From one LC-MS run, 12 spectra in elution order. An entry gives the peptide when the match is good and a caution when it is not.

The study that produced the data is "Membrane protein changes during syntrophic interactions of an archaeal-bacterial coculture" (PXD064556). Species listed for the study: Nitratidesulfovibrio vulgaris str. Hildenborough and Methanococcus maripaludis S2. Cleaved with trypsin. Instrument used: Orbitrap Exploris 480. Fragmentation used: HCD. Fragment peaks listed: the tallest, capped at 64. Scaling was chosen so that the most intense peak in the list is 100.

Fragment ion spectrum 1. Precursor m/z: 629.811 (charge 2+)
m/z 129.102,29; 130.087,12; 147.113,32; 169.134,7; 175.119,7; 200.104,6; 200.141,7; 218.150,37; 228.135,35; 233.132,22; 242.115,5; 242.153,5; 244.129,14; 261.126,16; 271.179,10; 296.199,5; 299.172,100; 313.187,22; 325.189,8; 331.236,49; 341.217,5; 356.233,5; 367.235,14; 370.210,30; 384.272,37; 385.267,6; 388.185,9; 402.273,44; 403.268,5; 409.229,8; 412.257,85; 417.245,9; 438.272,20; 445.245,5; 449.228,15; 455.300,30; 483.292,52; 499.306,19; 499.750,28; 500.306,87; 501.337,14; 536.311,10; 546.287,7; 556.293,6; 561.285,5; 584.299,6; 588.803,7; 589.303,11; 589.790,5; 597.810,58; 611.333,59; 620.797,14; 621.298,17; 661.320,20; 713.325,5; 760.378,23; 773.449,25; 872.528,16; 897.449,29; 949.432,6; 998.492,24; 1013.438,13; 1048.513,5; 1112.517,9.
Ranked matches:
* M[+15.9949]LTHVDENGVK [0.99]
Theoretical neutral mass: 1257.6023 Da
Neutral mass: 1257.607 Da
Fragment assignments:
147.113 → y1+ +K
417.245 → y4+ +NGV
546.287 → y5+ +E
661.320 → y6+ +D
760.378 → y7+ +V
897.449 → y8+ +H
449.228 → y8++
998.492 → y9+ +T
499.750 → y9++
556.293 → y10++ +L
261.126 → b2+ +M[+15.9949]L
713.325 → b6+
1013.438 → b9+ +ENG
1112.517 → b10+ +V
129.102 → y1-H2O+
130.087 → y1-NH3+
1048.513 → b10-CH4SO+
233.132 → a2+
597.810 → prec-CH4SO++
620.797 → prec-H2O++
621.298 → prec-NH3++

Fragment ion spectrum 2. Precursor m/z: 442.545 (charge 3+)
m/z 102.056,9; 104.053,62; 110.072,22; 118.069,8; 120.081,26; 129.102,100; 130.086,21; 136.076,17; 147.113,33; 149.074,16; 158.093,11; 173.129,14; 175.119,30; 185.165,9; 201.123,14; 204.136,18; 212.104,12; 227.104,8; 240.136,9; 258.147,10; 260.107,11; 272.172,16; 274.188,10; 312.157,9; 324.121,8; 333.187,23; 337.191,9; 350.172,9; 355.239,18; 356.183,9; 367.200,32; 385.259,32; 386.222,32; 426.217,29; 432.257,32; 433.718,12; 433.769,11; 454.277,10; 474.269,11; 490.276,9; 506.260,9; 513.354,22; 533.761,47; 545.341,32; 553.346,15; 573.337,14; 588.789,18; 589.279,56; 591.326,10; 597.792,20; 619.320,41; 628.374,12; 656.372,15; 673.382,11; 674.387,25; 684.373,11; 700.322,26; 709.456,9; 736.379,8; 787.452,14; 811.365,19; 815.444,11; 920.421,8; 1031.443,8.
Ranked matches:
* MQAEDRIDYGK [0.99]
Theoretical neutral mass: 1324.6082 Da
Species: Methanococcus maripaludis
Neutral mass: 1324.613 Da
Fragment assignments:
147.113 → y1+ +K
204.136 → y2+ +G
367.200 → y3+ +Y
433.718 → y7++
533.761 → y9++ +AE
597.792 → y10++ +Q
260.107 → b2+ +MQ
129.102 → y1-H2O+
130.086 → y1-NH3+
350.172 → y3-NH3+
588.789 → y10-H2O++
589.279 → y10-NH3++
102.056 → imm. E
104.053 → imm. M
136.076 → imm. Y
Likely co-fragmented peptide: RIYGEPVKPLR (3+), giving y1+ 175.119, y3+ 385.259, b4+ 490.276, y4+ 513.354, b5+ 619.320, b7+ 815.444

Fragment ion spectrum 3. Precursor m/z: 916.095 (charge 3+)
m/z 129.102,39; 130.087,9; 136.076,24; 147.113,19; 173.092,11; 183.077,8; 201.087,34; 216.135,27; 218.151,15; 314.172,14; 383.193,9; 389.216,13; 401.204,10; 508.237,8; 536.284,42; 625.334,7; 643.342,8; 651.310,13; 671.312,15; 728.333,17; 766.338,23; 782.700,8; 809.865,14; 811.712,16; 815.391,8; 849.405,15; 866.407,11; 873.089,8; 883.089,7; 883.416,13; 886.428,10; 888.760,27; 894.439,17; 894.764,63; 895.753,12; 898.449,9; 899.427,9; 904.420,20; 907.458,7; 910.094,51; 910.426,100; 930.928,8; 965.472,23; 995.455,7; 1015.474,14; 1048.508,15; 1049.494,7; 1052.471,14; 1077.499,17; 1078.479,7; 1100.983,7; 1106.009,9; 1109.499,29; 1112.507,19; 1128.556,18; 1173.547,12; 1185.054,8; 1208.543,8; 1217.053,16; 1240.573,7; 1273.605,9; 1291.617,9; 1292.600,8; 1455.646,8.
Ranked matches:
* EALSKNNEELYNTQM[+15.9949]AKDDFGNAK [0.99]
Theoretical neutral mass: 2745.2552 Da
Species: Methanococcus maripaludis
Neutral mass: 2745.263 Da
Fragment assignments:
147.113 → y1+ +K
218.151 → y2+ +A
389.216 → y4+ +GN
536.284 → y5+ +F
651.310 → y6+ +D
766.338 → y7+ +D
894.439 → y8+ +K
965.472 → y9+ +A
1112.507 → y10+ +M[+15.9949]
1240.573 → y11+ +Q
671.312 → y12++ +T
1455.646 → y13+ +N
728.333 → y13++
809.865 → y14++ +Y
866.407 → y15++ +L
930.928 → y16++ +E
995.455 → y17++ +E
1052.471 → y18++ +N
1109.499 → y19++ +N
1173.547 → y20++ +K
1217.053 → y21++ +S
811.712 → y21+++
1273.605 → y22++ +L
849.405 → y22+++
201.087 → b2+ +EA
314.172 → b3+ +L
401.204 → b4+ +S
643.342 → b6+ +KN
886.428 → b8+ +NE
1015.474 → b9+ +E
508.237 → b9++
1128.556 → b10+ +L
1291.617 → b11+ +Y
1106.009 → b19++
129.102 → y1-H2O+
130.087 → y1-NH3+
1048.508 → y10-CH4SO+
1077.499 → y19-CH4SO++
1100.983 → y19-NH3++
1185.054 → y21-CH4SO++
1208.543 → y21-NH3++
183.077 → b2-H2O+
383.193 → b4-H2O+
625.334 → b6-H2O+
173.092 → a2+
894.764 → prec-CH4SO+++
910.094 → prec-H2O+++
910.426 → prec-NH3+++
216.135 → internal SK
136.076 → imm. Y

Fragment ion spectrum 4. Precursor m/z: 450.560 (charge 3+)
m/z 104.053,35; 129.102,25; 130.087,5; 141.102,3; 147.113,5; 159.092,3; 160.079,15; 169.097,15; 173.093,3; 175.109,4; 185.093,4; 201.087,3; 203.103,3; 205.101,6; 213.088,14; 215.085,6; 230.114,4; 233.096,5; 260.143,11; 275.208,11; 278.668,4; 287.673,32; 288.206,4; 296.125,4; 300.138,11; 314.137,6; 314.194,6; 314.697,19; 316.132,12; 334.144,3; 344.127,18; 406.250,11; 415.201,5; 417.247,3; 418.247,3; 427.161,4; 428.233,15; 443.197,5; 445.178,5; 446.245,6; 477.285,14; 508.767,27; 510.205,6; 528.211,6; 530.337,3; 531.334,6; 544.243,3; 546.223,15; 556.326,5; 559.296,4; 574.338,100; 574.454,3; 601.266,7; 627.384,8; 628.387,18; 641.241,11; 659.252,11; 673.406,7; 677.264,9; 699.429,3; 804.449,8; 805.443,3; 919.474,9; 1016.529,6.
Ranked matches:
* MTTPDMVPAMKK [0.99]
Theoretical neutral mass: 1348.6553 Da
Species: Methanococcus maripaludis
Neutral mass: 1348.658 Da
Fragment assignments:
147.113 → y1+ +K
275.208 → y2+ +K
406.250 → y3+ +M
477.285 → y4+ +A
574.338 → y5+ +P
287.673 → y5++
673.406 → y6+ +V
804.449 → y7+ +M
919.474 → y8+ +D
1016.529 → y9+ +P
508.767 → y9++
559.296 → y10++ +T
233.096 → b2+ +MT
334.144 → b3+ +T
546.223 → b5+ +PD
677.264 → b6+ +M
129.102 → y1-H2O+
130.087 → y1-NH3+
215.085 → b2-H2O+
316.132 → b3-H2O+
528.211 → b5-H2O+
659.252 → b6-H2O+
205.101 → a2+
141.102 → internal PA-CO
169.097 → internal PA
175.109 → internal TT-CO
185.093 → internal PD-CO
203.103 → internal TT
213.088 → internal PD
260.143 → internal MK
296.125 → internal TPD-H2O
300.138 → internal PAM
314.137 → internal TPD
344.127 → internal PDM
428.233 → internal PAMK
443.197 → internal PDMV
445.178 → internal TPDM
104.053 → imm. M

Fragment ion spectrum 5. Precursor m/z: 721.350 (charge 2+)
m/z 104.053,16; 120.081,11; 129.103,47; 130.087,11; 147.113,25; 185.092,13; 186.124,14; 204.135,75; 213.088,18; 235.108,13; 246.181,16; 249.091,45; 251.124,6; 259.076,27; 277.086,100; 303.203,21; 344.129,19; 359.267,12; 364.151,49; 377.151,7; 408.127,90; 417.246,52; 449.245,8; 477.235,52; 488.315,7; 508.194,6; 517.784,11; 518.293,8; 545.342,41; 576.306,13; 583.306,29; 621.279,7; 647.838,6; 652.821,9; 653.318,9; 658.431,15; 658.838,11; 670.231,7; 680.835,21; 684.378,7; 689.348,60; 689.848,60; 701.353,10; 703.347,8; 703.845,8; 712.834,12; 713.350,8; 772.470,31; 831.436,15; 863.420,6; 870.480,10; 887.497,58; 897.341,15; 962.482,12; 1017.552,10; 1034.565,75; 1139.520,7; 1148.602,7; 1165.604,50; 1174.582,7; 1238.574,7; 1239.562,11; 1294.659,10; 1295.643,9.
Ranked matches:
* M[+15.9949]EMFDNIKNVGK [0.99]
Theoretical neutral mass: 1440.6741 Da
Species: Methanococcus maripaludis
Neutral mass: 1440.685 Da
Fragment assignments:
147.113 → y1+ +K
204.135 → y2+ +G
303.203 → y3+ +V
417.246 → y4+ +N
545.342 → y5+ +K
658.431 → y6+ +I
772.470 → y7+ +N
887.497 → y8+ +D
1034.565 → y9+ +F
517.784 → y9++
1165.604 → y10+ +M
583.306 → y10++
1294.659 → y11+ +E
277.086 → b2+ +M[+15.9949]E
408.127 → b3+ +M
129.103 → y1-H2O+
130.087 → y1-NH3+
186.124 → y2-H2O+
213.088 → b2-CH4SO+
259.076 → b2-H2O+
344.129 → b3-CH4SO+
249.091 → a2+
689.348 → prec-CH4SO++
712.834 → prec-NH3++
104.053 → imm. M
120.081 → imm. F
689.848 → prec-CH4SO++ isotope

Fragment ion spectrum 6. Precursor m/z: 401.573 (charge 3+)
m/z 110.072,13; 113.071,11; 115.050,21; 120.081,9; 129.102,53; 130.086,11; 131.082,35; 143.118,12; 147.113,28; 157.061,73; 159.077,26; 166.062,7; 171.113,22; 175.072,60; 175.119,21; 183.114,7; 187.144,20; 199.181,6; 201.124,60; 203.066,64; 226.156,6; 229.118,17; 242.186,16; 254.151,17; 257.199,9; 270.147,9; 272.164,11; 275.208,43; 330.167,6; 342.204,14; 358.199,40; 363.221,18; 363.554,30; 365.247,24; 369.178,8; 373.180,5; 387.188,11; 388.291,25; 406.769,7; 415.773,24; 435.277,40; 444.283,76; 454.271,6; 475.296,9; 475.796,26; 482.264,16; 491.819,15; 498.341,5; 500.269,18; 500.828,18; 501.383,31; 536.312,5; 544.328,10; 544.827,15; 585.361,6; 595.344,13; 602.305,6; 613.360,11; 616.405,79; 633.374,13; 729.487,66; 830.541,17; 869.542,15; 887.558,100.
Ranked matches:
* SDIGTLDLIKK [0.99]
Theoretical neutral mass: 1201.6918 Da
Species: Methanococcus maripaludis
Neutral mass: 1201.697 Da
Fragment assignments:
147.113 → y1+ +K
275.208 → y2+ +K
388.291 → y3+ +I
616.405 → y5+ +DL
729.487 → y6+ +L
365.247 → y6++
830.541 → y7+ +T
415.773 → y7++
887.558 → y8+ +G
444.283 → y8++
500.828 → y9++ +I
203.066 → b2+ +SD
129.102 → y1-H2O+
130.086 → y1-NH3+
257.199 → y2-H2O+
406.769 → y7-H2O++
869.542 → y8-H2O+
435.277 → y8-H2O++
491.819 → y9-H2O++
175.072 → a2+
131.082 → internal GT-CO
143.118 → internal IG-CO
159.077 → internal GT
171.113 → internal IG
201.124 → internal DI-CO
229.118 → internal DI
242.186 → internal IK
330.167 → internal TLD
342.204 → internal LDL
387.188 → internal DIGT

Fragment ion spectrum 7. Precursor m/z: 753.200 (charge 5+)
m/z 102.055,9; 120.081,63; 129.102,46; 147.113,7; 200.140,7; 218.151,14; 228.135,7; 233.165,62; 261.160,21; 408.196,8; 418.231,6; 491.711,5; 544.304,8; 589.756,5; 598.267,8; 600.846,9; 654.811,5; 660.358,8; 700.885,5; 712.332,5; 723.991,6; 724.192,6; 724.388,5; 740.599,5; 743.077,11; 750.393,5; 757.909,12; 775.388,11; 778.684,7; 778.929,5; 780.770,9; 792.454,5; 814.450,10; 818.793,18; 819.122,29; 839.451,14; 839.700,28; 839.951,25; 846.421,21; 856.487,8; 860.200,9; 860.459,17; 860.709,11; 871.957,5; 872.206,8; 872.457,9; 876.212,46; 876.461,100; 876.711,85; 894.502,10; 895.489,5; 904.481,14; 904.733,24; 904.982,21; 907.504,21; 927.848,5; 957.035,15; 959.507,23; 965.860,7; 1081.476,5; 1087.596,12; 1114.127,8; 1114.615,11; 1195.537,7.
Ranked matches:
* FLM[+15.9949]DESKDVNINIGEKVSVLNAEIKLADIEAEAK [0.99]
Theoretical neutral mass: 3760.9445 Da
Species: Methanococcus maripaludis
Neutral mass: 3760.964 Da
Fragment assignments:
147.113 → y1+ +K
218.151 → y2+ +A
418.231 → y4+ +AE
660.358 → y6+ +IE
775.388 → y7+ +D
846.421 → y8+ +A
959.507 → y9+ +L
1087.596 → y10+ +K
544.304 → y10++
600.846 → y11++ +I
700.885 → y13++ +AE
757.909 → y14++ +N
814.450 → y15++ +L
907.504 → y17++ +SV
957.035 → y18++ +V
1114.127 → y21++ +GEK
743.077 → y21+++
780.770 → y22+++ +I
818.793 → y23+++ +N
856.487 → y24+++ +I
894.502 → y25+++ +N
965.860 → y27+++ +DV
261.160 → b2+ +FL
408.196 → b3+ +M[+15.9949]
491.711 → b8++
1081.476 → b9+ +V
1195.537 → b10+ +N
598.267 → b10++
654.811 → b11++ +I
129.102 → y1-H2O+
200.140 → y2-H2O+
589.756 → b10-NH3++
233.165 → a2+
228.135 → internal NI
102.055 → imm. E
120.081 → imm. F
819.122 → y23+++ isotope

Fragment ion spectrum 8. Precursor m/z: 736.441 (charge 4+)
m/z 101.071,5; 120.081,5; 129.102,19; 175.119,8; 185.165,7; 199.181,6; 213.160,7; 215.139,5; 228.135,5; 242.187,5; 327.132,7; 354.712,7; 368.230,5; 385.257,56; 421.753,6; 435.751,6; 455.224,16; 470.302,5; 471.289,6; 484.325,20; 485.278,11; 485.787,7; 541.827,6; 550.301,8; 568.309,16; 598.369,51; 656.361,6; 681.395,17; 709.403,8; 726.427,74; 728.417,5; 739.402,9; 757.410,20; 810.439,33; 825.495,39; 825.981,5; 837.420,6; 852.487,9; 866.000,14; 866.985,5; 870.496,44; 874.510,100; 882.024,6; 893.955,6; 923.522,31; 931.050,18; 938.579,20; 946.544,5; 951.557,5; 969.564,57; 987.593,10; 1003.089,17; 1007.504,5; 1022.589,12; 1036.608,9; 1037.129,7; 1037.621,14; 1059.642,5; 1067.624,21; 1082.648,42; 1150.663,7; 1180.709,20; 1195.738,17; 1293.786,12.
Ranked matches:
* LKEVADTIVIIPNDKLLEIVQNVPLR [0.99]
Theoretical neutral mass: 2941.7216 Da
Species: Methanococcus maripaludis
Neutral mass: 2941.735 Da
Fragment assignments:
175.119 → y1+ +R
385.257 → y3+ +PL
484.325 → y4+ +V
598.369 → y5+ +N
726.427 → y6+ +Q
825.495 → y7+ +V
938.579 → y8+ +I
1067.624 → y9+ +E
1180.709 → y10+ +L
1293.786 → y11+ +L
825.981 → y14++ +NDK
874.510 → y15++ +P
931.050 → y16++ +I
987.593 → y17++ +I
1037.129 → y18++ +V
242.187 → b2+ +LK
470.302 → b4+ +EV
656.361 → b6+ +AD
757.410 → b7+ +T
870.496 → b8+ +I
435.751 → b8++
969.564 → b9+ +V
1082.648 → b10+ +I
541.827 → b10++
1195.738 → b11+ +I
882.024 → b16++
1003.089 → b18++ +LE
368.230 → y3-NH3+
709.403 → y6-NH3+
866.000 → y15-NH3++
739.402 → b7-H2O+
852.487 → b8-H2O+
951.557 → b9-H2O+
185.165 → internal IV-CO
213.160 → internal IV
215.139 → internal TI
228.135 → internal VQ
327.132 → internal PND
455.224 → internal PNDK
568.309 → internal PNDKL
681.395 → internal PNDKLL
101.071 → imm. Q
1037.621 → y18++ isotope

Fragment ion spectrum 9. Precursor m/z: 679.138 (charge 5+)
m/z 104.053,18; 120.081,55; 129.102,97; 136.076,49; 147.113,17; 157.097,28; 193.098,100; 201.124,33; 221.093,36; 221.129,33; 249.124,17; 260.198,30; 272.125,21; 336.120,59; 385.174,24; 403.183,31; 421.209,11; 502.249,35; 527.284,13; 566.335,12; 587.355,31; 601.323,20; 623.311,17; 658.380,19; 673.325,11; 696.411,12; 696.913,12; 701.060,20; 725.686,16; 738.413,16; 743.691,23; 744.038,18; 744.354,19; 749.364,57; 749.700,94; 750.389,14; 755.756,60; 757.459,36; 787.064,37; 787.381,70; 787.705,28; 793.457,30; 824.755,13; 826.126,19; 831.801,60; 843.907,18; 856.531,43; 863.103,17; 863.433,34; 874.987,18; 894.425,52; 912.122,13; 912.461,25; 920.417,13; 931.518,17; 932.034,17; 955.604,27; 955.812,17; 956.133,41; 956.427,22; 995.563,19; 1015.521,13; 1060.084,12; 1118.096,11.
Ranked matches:
* GVVDGVMFDLLATREWDEITENYGDKKYK [0.90]
Theoretical neutral mass: 3390.6442 Da
Species: Methanococcus maripaludis
Neutral mass: 3390.654 Da
Fragment assignments:
147.113 → y1+ +K
738.413 → y6+
1015.521 → y8+ +NY
623.311 → y10++ +TE
725.686 → y17+++
749.364 → y18+++ +A
787.064 → y19+++ +L
824.755 → y20+++ +L
863.103 → y21+++ +D
912.122 → y22+++ +F
955.812 → y23+++ +M
157.097 → b2+ +GV
527.284 → b6+
920.417 → b9+ +MFD
787.381 → b8-H2O+
129.102 → a2+
272.125 → internal VDG
336.120 → internal YGD
104.053 → imm. M
120.081 → imm. F
136.076 → imm. Y
749.700 → y18+++ isotope
863.433 → y21+++ isotope
912.461 → y22+++ isotope

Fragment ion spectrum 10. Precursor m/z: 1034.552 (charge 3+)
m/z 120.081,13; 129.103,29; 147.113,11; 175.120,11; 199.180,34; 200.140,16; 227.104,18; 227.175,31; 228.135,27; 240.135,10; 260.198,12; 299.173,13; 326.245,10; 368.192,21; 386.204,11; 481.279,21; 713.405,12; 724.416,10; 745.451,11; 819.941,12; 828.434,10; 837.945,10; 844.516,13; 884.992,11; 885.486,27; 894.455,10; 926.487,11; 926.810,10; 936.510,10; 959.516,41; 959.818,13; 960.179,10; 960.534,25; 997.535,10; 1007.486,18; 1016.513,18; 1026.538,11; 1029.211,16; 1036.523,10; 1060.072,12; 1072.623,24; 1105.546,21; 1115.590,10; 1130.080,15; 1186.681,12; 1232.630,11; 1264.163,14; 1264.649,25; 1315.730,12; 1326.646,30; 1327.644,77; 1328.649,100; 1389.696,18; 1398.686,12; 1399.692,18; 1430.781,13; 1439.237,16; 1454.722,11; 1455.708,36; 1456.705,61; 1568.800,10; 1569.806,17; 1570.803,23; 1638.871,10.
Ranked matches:
* IIVSYHDFEKTPEIDELIDVVEKELK [0.90]
Theoretical neutral mass: 3100.6220 Da
Species: Methanococcus maripaludis
Neutral mass: 3100.634 Da
Fragment assignments:
147.113 → y1+ +K
260.198 → y2+ +L
745.451 → y6+
844.516 → y7+ +V
1072.623 → y9+ +ID
884.992 → y15++
227.175 → b2+ +II
326.245 → b3+ +V
713.405 → b6+ +SYH
828.434 → b7+ +D
1232.630 → b10+ +FEK
894.455 → b15++
129.103 → y1-H2O+
926.487 → y16-H2O++
199.180 → a2+
120.081 → imm. F

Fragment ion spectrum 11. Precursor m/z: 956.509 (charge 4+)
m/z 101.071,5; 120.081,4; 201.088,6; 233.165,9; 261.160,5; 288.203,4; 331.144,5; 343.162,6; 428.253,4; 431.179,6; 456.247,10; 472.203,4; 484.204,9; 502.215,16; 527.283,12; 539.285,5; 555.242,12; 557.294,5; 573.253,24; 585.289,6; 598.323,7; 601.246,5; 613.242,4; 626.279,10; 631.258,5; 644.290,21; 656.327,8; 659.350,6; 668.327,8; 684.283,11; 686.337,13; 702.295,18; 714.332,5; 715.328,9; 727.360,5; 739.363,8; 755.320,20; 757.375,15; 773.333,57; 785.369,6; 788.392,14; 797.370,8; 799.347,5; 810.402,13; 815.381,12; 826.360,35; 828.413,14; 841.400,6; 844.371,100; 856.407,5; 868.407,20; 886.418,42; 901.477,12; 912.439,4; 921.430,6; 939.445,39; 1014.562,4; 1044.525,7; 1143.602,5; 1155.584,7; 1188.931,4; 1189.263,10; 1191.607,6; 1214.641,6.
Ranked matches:
* MAQPVSM[+15.9949]IINKPLITANIGDSVAEVAEILEQQDIR [0.60]
Neutral mass: 3822.007 Da
Fragment assignments:
288.203 → y2+ +IR
659.350 → y5+ +QQD
788.392 → y6+ +E
901.477 → y7+ +L
1014.562 → y8+ +I
1143.602 → y9+ +E
1214.641 → y10+ +A
331.144 → b3+ +MAQ
856.407 → b8-H2O+
101.071 → imm. Q

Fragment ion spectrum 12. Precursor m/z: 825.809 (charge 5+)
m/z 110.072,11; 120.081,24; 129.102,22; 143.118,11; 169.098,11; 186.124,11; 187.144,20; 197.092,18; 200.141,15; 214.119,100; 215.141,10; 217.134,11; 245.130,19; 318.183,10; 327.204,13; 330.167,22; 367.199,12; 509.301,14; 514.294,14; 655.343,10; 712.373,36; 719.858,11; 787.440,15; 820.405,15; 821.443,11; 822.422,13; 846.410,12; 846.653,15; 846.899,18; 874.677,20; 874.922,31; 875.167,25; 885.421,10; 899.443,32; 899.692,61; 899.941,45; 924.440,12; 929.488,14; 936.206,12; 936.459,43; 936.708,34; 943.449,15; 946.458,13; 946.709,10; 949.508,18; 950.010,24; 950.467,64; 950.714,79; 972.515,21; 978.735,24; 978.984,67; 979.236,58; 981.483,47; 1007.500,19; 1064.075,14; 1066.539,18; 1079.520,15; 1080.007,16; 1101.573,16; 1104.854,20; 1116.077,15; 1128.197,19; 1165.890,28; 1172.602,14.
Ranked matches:
* VNLGFVIAEFNRDLTFMMEKMAEEHAEFLGANVSHK [0.90]
Theoretical neutral mass: 4123.9958 Da
Species: Methanococcus maripaludis
Neutral mass: 4124.009 Da
Fragment assignments:
712.373 → y7+
1101.573 → y10+ +EFL
1172.602 → y11+ +A
719.858 → y13++ +EH
885.421 → y16++ +MAE
1079.520 → y19++ +MEK
1128.197 → y29+++
1165.890 → y30+++ +I
214.119 → b2+ +VN
327.204 → b3+ +L
129.102 → y1-H2O+
197.092 → b2-NH3+
367.199 → b4-NH3+
186.124 → a2+
318.183 → internal LGF
330.167 → internal DLT
110.072 → imm. H
120.081 → imm. F